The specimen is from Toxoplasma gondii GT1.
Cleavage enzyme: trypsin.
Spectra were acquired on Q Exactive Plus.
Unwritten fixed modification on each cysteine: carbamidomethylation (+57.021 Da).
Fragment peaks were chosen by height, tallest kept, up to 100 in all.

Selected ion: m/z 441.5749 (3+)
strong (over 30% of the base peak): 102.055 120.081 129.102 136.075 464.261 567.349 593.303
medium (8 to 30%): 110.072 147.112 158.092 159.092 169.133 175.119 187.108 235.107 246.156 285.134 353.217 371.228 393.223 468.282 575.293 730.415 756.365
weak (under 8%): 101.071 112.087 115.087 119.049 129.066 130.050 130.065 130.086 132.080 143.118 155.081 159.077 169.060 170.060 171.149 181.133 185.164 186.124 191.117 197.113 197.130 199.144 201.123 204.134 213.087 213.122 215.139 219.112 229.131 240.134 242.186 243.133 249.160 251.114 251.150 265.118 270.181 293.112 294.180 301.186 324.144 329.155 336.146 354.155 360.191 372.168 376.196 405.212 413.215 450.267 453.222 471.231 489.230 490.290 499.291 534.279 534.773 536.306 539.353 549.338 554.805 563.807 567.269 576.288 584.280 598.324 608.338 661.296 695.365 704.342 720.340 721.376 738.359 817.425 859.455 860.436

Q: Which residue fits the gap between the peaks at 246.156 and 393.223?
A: The difference is 147.067, which corresponds to phenylalanine (F), residue mass 147.068.

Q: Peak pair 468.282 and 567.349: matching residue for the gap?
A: For a gap of 99.067, the match is valine (V), with residue mass 99.068.

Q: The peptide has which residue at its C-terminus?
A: Arginine, i.e. R.

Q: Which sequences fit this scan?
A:
1) KLEPVYEAFAR - high

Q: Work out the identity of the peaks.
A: immonium E (102.055), immonium R-NH3 (112.087), immonium F (120.081), immonium Y (136.075), y1-NH3 (158.092), internal PV-CO (169.133), y1 (175.119), internal AF-CO (191.117), y3++ (197.113), internal PV (197.130), internal LE-CO (215.139), internal AF (219.112), y2-NH3 (229.131), b2 (242.186), internal LE (243.133), y2 (246.156), internal YE-CO (265.118), internal YE (293.112), b3-H2O (353.217), internal PVY (360.191), b3 (371.228), y3-NH3 (376.196), y3 (393.223), b4-H2O (450.267), y4 (464.261), b4 (468.282), internal EPVY (489.230), a5 (539.353), b5-H2O (549.338), b5 (567.349), y5-H2O (575.293), y5 (593.303), b6 (730.415), y6-H2O (738.359), y6 (756.365), b7 (859.455)

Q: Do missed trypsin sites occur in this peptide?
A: Missed sites: 1, after K1.